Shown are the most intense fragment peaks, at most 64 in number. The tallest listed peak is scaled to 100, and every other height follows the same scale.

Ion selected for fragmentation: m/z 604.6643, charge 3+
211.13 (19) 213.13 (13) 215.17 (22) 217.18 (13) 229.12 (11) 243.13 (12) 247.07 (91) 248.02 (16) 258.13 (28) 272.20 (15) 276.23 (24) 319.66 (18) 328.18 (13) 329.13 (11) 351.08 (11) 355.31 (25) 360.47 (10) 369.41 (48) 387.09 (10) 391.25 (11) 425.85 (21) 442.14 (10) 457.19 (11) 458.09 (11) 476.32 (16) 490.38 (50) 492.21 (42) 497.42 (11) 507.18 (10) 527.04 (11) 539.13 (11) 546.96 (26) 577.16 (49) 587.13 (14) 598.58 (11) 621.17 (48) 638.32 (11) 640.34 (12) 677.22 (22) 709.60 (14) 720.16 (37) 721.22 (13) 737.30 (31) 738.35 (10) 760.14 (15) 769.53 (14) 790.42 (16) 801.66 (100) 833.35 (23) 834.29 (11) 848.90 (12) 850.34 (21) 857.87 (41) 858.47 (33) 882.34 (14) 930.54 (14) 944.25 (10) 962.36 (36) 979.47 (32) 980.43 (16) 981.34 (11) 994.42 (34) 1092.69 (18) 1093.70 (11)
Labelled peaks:
- y2, 276.23
- y4, 492.21
- y5, 621.17
- y6, 720.16
- y7, 833.35
- y8, 962.36
- y14++, 801.66
- y15++, 857.87
- b2, 211.13
- b5, 539.13
- b6, 638.32
- b6++, 319.66
- b7, 737.30
- b7++, 369.41
- b8, 850.34
- b8++, 425.85
- b9, 979.47
- b9++, 490.38
- b10, 1092.69
- b10++, 546.96
- y2-H2O, 258.13
- y3-H2O, 387.09
- p-H2O+++, 598.58
- y6 13C, 721.22
- b7 13C, 738.35
- y7 13C, 834.29
- b9 13C, 980.43
- b10 13C, 1093.70
Matches:
* PLGDRVVIELVESEEK, high, 90%
Calculated monoisotopic mass: 1810.9676 Da
Error: +1.9 ppm
Precursor neutral mass: 1810.971 Da

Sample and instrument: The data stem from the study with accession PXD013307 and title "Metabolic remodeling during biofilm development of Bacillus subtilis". The sample analysed here came from Bacillus subtilis subsp. subtilis NCIB 3610 = ATCC 6051 = DSM 10. Conditions of this sample: strain: NCIB 3610; material: pellicle biofilm cells; time: 28 h. The proteins underwent trypsin digestion. MS2 fragmentation method: HCD. Fragments were measured at unit resolution, so match them within 0.5 m/z.